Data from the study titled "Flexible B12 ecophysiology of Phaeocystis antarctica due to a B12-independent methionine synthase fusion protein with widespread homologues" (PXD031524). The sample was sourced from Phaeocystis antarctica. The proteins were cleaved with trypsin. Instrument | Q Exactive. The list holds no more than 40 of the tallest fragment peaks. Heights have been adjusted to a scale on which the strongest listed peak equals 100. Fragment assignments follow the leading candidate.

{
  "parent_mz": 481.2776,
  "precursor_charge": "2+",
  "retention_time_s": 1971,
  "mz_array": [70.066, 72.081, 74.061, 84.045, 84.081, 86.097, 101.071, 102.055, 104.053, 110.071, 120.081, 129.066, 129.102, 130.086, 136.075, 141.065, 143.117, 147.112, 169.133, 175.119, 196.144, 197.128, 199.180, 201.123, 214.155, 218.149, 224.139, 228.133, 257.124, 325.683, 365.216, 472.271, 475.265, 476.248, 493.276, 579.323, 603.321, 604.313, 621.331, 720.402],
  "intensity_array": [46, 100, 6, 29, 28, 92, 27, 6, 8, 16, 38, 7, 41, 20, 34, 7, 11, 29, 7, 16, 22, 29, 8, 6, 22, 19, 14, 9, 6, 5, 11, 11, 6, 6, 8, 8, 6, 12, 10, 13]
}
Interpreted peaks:
147.112	y1 +K
218.149	y2 +A
365.216	y3 +F
493.276	y4 +Q
621.331	y5 +Q
720.402	y6 +V
129.102	y1-H2O
130.086	y1-NH3
201.123	y2-NH3
475.265	y4-H2O
476.248	y4-NH3
604.313	y5-NH3
224.139	b2-H2O
579.323	b5-H2O
101.071	a1
214.155	a2
472.271	p-H2O++
228.133	int VQ
257.124	int QQ
72.081	imm. V
84.045	imm. Q-NH3
84.081	imm. K-NH3
86.097	imm. L/I
120.081	imm. F
Interpretation: QLVQQFAK
Match confidence: 99%
Mods: none | Theoretical neutral mass: 960.5393 Da | Mass error: +1.4 ppm | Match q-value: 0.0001 | Neutral mass: 960.541 Da | Order not fixed by the main ion series: Q1-L2